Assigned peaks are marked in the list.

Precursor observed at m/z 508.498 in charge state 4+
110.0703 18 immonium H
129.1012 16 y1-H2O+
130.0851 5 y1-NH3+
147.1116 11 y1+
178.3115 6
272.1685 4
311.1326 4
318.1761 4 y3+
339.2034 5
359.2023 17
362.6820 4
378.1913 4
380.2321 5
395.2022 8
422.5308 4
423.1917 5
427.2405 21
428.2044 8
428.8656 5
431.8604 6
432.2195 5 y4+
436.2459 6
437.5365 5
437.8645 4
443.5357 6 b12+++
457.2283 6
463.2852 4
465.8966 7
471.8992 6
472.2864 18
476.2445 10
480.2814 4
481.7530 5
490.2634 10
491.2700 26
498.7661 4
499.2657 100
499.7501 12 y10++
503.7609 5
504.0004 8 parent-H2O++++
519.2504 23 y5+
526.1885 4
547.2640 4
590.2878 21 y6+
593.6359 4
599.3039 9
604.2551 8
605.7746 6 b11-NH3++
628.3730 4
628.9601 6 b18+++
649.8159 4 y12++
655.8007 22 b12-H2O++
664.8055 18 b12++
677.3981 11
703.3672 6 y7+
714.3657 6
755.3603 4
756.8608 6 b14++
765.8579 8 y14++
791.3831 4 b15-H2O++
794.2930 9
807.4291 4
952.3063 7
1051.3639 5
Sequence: KGDTVTMHYHGTLASNGNK, probability 0.99
Modifications: none | Intensity explained: 34% | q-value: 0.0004 | Neutral mass: 2029.963 Da

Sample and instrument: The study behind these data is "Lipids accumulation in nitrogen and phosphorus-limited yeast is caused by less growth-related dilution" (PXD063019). Species in the dataset: Yarrowia lipolytica and Rhodotorula toruloides. Digestion of the proteins employed trypsin. The method of fragmentation was HCD.